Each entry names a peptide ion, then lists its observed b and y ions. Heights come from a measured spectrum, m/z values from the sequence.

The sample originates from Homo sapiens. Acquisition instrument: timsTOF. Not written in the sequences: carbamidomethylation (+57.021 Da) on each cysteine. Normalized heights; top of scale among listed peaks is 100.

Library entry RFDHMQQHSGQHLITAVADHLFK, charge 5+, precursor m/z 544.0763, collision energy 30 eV
278.635	61	b4^2
294.181	78	y2
472.214	100	b7^2
556.263	22	b4
659.351	37	y5
676.799	79	b11^2
730.388	82	y6
745.329	83	b12^2
815.362	39	b6
829.457	10	y7
900.494	43	y8
944.455	74	b16^2
1001.541	33	y9
1224.533	49	b10

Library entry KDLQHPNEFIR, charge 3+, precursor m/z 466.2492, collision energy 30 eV
288.203	29	y2
357.213	75	b3
360.195	70	b6^2
388.208	48	y6^2
435.271	42	y3
456.738	65	y7^2
485.272	26	b4
520.767	52	y8^2
564.314	52	y4
577.309	11	y9^2
622.331	37	b5
634.823	28	y10^2
678.357	94	y5
775.410	100	y6
912.469	28	y7
1040.527	5	y8

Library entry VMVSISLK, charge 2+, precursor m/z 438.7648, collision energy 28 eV
260.197	68	y2
330.185	59	b3
347.229	56	y3
460.313	70	y4
547.345	89	y5
617.333	50	b6
646.413	91	y6
777.454	100	y7

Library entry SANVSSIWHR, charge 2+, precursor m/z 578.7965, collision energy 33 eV
273.119	32	b3
312.178	68	y2
459.220	27	b5
498.257	62	y3
546.252	30	b6
611.341	65	y4
698.373	100	y5
785.405	97	y6
884.474	26	y7
998.517	53	y8

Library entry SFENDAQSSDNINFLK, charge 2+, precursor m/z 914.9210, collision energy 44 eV
235.108	28	b2
364.150	44	b3
521.308	54	y4
593.220	58	b5
634.392	100	y5
792.316	58	b7
863.462	53	y7
950.494	41	y8
1037.526	70	y9
1165.585	27	y10
1236.622	46	y11
1351.649	46	y12
1465.692	27	y13

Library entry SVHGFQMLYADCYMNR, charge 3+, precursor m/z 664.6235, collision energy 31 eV
289.162	73	y2
394.181	98	b7^2
420.202	47	y3
528.257	66	b5
532.255	66	b9^2
583.266	57	y4
625.287	48	b11^2
656.315	47	b6
743.296	81	y5
786.834	46	b13^2
787.356	85	b7
858.323	100	y6
900.440	45	b8
929.360	36	y7
1063.503	79	b9
1092.424	37	y8
1249.567	46	b11

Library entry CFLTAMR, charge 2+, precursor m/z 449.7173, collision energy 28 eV
306.159	12	y2
377.197	12	y3
421.190	44	b3
478.244	84	y4
591.328	100	y5
738.397	87	y6

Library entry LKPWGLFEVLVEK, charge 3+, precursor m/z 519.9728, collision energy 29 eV
291.674	86	b5^2
339.239	27	b3
375.224	65	y3
432.247	49	y7^2
486.271	36	b8^2
488.308	43	y4
582.340	44	b5
587.376	67	y5
610.340	49	y10^2
658.866	67	y11^2
695.424	51	b6
716.419	45	y6
722.914	17	y12^2
842.492	37	b7
863.487	100	y7
971.535	35	b8
1033.593	46	y9
1219.672	35	y10

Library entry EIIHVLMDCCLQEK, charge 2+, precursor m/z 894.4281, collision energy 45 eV
356.218	59	b3
493.277	52	b4
517.298	20	y4
592.345	100	b5
677.329	33	y5
705.429	85	b6
836.470	27	b7
837.359	35	y6
951.497	10	b8
952.386	33	y7
1083.427	20	y8
1196.511	58	y9
1271.558	7	b10
1295.579	64	y10
1512.701	17	b12

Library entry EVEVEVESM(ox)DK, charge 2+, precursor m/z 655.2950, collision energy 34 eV
229.118	31	b2
358.161	89	b3
409.175	11	y3
457.229	50	b4
496.207	100	y4
586.272	97	b5
625.250	69	y5
685.340	40	b6
724.318	81	y6
853.361	59	y7
952.429	69	y8
1048.450	84	b9
1081.472	61	y9

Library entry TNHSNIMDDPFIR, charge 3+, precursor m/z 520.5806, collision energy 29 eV
266.666	20	y4^2
288.203	30	y2
353.157	25	b3
435.271	16	y3
440.189	17	b4
532.324	100	y4
554.232	26	b5
647.351	38	y5
667.316	18	b6
672.822	29	y11^2
762.378	60	y6
893.419	27	y7
913.383	26	b8
1028.410	16	b9

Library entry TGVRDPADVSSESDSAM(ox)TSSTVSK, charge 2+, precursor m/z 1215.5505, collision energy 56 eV
697.363	37	b7
856.408	40	y8
927.445	26	y9
1014.477	100	y10
1085.522	14	b11
1129.504	60	y11
1214.565	27	b12
1345.579	48	y13
1503.656	6	b15